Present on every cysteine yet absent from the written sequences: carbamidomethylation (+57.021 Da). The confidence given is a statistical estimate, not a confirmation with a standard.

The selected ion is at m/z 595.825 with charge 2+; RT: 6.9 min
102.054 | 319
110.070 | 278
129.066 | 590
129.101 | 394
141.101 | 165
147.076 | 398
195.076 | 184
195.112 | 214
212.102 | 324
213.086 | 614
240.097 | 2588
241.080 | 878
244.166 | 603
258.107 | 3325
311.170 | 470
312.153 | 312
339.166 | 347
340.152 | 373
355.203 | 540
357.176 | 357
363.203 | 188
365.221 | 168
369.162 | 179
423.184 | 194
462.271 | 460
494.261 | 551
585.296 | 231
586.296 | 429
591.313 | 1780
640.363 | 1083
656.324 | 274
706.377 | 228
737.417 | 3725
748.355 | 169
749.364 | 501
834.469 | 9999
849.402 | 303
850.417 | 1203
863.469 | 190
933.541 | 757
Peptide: EQVPPPAVEPK
How sure: 99%
Mods: none
Elemental formula: C54H87N13O17
Share of listed intensity explained: 78%
Bond coverage: 5 of 10
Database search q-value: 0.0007
Observed mass: 1189.635 Da
Peak labels:
a1	102.054
y1-H2O	129.101
PP internal	195.112
b2-H2O	240.097
b2-NH3	241.080
y2	244.166
b2	258.107
b3-H2O	339.166
b3-NH3	340.152
b3	357.176
PPPA internal	363.203
PPPAV internal	462.271
PPAVE internal	494.261
PPPAVE internal	591.313
y6	640.363
y7	737.417
y8	834.469
y9	933.541

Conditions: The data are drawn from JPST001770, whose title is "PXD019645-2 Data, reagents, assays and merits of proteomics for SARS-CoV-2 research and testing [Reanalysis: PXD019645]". The peptides come from proteins digested with trypsin. Acquisition was done on Orbitrap Fusion Lumos.